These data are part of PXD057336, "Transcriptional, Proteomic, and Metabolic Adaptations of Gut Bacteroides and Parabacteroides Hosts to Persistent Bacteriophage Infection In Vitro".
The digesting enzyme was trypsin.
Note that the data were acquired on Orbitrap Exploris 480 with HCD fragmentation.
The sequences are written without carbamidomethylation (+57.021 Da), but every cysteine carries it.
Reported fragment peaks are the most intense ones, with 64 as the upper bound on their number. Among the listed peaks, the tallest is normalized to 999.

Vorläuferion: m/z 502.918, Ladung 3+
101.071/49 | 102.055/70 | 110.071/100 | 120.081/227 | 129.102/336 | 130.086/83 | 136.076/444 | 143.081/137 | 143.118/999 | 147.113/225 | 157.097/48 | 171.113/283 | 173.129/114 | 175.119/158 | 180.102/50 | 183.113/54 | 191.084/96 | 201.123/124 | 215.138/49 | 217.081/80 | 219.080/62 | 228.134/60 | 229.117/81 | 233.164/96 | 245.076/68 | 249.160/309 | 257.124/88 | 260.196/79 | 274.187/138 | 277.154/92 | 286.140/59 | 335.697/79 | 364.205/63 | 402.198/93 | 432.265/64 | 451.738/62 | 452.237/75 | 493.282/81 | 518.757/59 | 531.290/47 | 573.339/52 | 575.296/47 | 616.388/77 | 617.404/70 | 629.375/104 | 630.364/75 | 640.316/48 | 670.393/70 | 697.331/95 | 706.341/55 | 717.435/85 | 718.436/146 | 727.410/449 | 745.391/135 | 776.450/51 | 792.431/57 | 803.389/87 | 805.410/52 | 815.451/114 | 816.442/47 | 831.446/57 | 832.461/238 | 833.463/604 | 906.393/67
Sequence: LDELDENFVKER
Assignment confidence: 90%
Other contenders: none in contention
Modified residues: none
Formula: C65H103N17O24
Monoisotopic mass: 1505.7362 Da
Matched intensity: 13%
Precursor neutral mass: 1505.732 Da
Residues the ladder does not order: D5-E6, N7-V9, K10-E11
Fragment assignments: immonium E at 102.06, immonium F at 120.08, y1 at 175.12, a2 at 201.12, b2 at 229.12, y3 at 432.27, y7-H2O++ at 452.24, y8++ at 518.76, y9++ at 575.30, y11++ at 697.33, y6 at 792.43